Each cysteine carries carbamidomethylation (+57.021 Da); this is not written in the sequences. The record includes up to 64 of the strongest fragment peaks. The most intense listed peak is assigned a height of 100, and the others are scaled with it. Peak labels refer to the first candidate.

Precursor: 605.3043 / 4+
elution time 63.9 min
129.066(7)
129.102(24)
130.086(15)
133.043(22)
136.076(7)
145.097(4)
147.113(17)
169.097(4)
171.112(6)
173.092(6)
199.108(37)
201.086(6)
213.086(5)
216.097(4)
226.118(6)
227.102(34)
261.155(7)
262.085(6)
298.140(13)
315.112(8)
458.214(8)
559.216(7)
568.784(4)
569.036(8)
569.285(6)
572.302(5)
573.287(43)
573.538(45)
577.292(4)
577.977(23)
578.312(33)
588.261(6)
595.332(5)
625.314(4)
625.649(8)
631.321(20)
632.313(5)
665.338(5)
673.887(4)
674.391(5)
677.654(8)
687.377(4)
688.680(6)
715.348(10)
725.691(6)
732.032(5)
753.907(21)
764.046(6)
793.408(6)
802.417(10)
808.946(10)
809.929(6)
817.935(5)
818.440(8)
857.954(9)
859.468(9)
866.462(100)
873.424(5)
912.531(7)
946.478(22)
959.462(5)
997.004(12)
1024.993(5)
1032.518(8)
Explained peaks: b2 = 129.066; y1-H2O = 129.102; y1-NH3 = 130.086; immonium C(cam) = 133.043; y1 = 147.113; b3 = 226.118; internal APE = 298.140; internal PEATC = 559.216; y19++++ = 573.287; y19++++ M+1 = 573.538; y14+++ = 577.977; y14+++ M+1 = 578.312; y15+++ = 631.321; y11++ = 673.887; y11++ M+1 = 674.391; y17+++ = 688.680; y12++ = 753.907; y19+++ = 764.046; y13++ = 817.935; y13++ M+1 = 818.440; y14-NH3++ = 857.954; y14++ = 866.462; y15++ = 946.478; y16++ = 997.004; y17++ = 1032.518
Interpretation: GAPEATCPQCMRVCATRVILK
Probability correct: 99%
Runners-up: none in contention
Modifications: only the fixed ones
Elemental formula: C99H172N32O30S4
Calculated monoisotopic mass: 2417.1800 Da
Explained intensity: 62%
Backbone bonds with an ion: 10 of 20
Taxon: Trichoplusia ni
Precursor neutral mass: 2417.188 Da
Stretches of unproven order: G1-A2, M11-L20

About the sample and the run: Taxonomy: Trichoplusia ni. Experimental condition: strain: High Five cells; material: purified recombinant human UBR4/KCMF1/CALM1 complex with copurified insect proteins; extract: HisTrap affinity and size-exclusion purification. The protein sample was treated with trypsin for digestion. Instrument and fragmentation method: Orbitrap Exploris 480, HCD.